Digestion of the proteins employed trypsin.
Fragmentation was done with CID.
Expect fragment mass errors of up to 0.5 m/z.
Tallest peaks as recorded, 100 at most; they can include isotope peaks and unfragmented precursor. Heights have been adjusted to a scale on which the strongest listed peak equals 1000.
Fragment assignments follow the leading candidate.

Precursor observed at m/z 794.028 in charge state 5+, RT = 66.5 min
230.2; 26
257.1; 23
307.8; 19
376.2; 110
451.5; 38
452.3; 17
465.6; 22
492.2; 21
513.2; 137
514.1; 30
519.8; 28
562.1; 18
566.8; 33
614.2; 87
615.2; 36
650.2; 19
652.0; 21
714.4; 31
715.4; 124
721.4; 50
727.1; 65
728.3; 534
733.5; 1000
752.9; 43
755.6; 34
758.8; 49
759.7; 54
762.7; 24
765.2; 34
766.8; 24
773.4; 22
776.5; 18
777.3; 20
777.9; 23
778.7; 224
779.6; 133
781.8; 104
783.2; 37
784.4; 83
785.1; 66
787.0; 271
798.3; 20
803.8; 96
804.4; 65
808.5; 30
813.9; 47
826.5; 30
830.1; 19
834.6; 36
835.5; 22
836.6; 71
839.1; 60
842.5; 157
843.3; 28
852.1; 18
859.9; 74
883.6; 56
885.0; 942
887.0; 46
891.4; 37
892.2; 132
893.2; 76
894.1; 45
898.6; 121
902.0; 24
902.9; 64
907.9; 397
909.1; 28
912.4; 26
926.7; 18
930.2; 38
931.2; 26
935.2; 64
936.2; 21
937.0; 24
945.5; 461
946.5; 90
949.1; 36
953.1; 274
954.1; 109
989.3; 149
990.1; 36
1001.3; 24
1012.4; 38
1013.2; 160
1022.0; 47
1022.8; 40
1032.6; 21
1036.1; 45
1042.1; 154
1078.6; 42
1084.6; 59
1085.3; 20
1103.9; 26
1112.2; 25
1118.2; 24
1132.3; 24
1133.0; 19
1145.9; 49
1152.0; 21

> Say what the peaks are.
376.2 (y(1)); 513.2 (y(2)); 614.2 (y(3)); 715.4 (y(4)); 892.2 (y(15) 2+); 733.5 (y(17) 3+); 885.0 (b(14) 2+); 784.4 (b(18) 3+); 842.5 (b(20) 3+); 907.9 (b(22) 3+); 945.5 (b(23) 3+); 989.3 (b(24) 3+); 1013.2 (b(25) 3+); 1042.1 (b(26) 3+); 912.4 (y(6)-H2O); 728.3 (b(16) 3+ or b(5)-H2O); 514.1 (y(2) isotope); 615.2 (y(3) isotope)

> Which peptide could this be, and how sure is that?
[TMT6plex]-GFQPSRPTAQQEPDGK[TMT6plex]PASSPVIMASQTTHK[TMT6plex] (confidence 0.99)